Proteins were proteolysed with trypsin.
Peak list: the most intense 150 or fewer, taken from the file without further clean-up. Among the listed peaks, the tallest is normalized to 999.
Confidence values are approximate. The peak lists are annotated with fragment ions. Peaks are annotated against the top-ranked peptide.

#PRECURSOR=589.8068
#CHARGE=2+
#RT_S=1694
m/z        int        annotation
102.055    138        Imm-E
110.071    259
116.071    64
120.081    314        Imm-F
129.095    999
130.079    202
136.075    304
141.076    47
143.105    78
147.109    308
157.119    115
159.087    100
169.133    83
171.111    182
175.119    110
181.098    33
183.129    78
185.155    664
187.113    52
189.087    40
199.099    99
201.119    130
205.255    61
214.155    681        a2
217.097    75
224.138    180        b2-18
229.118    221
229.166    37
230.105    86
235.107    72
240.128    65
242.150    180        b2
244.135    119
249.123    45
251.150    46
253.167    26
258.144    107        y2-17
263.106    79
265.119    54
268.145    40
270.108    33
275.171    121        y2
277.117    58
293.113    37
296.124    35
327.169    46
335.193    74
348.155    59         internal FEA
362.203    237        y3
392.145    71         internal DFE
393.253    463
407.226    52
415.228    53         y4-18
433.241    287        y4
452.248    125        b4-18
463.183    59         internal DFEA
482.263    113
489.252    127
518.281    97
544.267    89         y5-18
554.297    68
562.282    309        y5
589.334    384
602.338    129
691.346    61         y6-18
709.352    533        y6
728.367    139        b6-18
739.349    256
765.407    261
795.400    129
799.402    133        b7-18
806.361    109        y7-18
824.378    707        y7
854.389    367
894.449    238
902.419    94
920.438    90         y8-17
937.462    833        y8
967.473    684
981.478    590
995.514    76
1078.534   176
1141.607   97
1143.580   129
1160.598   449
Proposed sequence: QILDFEASQK (99%)
PTMs: none; Precursor mass error: +1.0 ppm; Share of listed intensity explained: 35%; Bonds covered: 7 of 9; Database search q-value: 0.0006; Measured neutral mass: 1177.599 Da; Order taken from the database: Q1-I2, Q9-K10
Further peaks fit a co-eluting peptide: TPSEYIQWR, 2+, precursor 590.29. Ions: y1 175.119, y4 602.338, y5 765.407, y6 894.449, y7 981.478, y8 1078.534